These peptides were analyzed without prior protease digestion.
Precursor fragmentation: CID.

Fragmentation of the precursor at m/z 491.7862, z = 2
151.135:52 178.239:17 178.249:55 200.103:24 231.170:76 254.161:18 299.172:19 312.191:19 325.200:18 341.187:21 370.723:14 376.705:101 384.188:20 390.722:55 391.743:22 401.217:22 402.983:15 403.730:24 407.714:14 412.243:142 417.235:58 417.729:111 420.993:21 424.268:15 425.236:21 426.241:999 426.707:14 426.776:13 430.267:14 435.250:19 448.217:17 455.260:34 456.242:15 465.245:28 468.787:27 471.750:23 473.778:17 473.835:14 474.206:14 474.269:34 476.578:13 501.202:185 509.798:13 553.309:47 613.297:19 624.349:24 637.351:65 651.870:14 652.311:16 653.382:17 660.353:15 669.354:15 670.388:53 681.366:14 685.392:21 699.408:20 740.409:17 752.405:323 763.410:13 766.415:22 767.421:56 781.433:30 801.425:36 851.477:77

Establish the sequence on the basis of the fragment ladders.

Precursor: m/z 491.7862; charge: 2+; neutral mass: 981.558 Da.

From a start of one proton (1.007), the b ions read from the N-terminal end:
b 325.200: +324.193 = a stretch that the mass alone does not identify
b 424.268: +99.068 = V
b 553.309: +129.041 = E
b 624.349: +71.040 = A
b 752.405: +128.056 = Q
b 851.477: +99.072 = V
Taking water and the last b ion from MH+ leaves 113.08 = L/I

Result: {324.193}VEAQVL, incomplete where a mass is shown. Any L could be I.

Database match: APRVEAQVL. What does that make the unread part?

APR weighs 324.191, for the gap of 324.193.
The peptide's calculated mass is 981.561 Da.

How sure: high
Matched peaks:
- y_2, 231.170
- y_4, 430.267
- b_3, 325.200
- b_4, 424.268
- b_5, 553.309
- b_6, 624.349
- b_7, 752.405
- b_7^2, 376.705
- b_8, 851.477
- b_8^2, 426.241
- b_8-18^2, 417.235
- b_8-17^2, 417.729
- AQ internal, 200.103
- PR internal, 254.161
- AQV internal, 299.172
- PRVEAQ internal, 681.366